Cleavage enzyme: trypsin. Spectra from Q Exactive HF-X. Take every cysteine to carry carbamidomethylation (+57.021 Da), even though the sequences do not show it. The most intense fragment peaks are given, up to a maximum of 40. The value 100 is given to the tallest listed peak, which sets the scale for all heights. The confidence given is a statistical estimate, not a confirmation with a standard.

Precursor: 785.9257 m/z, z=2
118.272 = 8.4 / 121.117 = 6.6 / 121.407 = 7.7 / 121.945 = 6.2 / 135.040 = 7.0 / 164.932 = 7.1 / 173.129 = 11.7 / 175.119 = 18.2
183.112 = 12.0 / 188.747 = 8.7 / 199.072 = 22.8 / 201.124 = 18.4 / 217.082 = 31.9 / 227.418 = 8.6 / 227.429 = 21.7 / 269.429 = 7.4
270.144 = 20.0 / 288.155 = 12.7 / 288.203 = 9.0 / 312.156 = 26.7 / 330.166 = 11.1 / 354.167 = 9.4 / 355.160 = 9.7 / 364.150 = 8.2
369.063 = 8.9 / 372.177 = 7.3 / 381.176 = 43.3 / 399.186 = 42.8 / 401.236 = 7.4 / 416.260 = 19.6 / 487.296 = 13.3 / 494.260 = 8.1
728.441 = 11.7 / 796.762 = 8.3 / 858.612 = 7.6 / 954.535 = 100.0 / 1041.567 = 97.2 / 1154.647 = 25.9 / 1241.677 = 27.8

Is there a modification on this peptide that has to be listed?
Nope.

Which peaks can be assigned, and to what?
{"175.119": "y1 +R", "288.203": "y2 +L", "416.260": "y3 +Q", "487.296": "y4 +A", "728.441": "y6 +QL", "954.535": "y8 +PE", "1041.567": "y9 +S", "1154.647": "y10 +L", "1241.677": "y11 +S", "217.082": "b2 +ES", "330.166": "b3 +I", "199.072": "b2-H2O", "312.156": "b3-H2O", "399.186": "b4-H2O", "173.129": "internal-SI-CO", "183.112": "internal-SI-H2O", "201.124": "internal-SI", "270.144": "internal-SIS-H2O", "288.155": "internal-SIS", "355.160": "internal-PEQ", "401.236": "internal-SISL"}

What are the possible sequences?
1. ESISLSPEQLAQLR: 99%

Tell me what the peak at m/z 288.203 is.
Identity of m/z 288.203: y2 - the last 2 residues (LR), charge 1+.

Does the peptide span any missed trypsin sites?
No site was missed.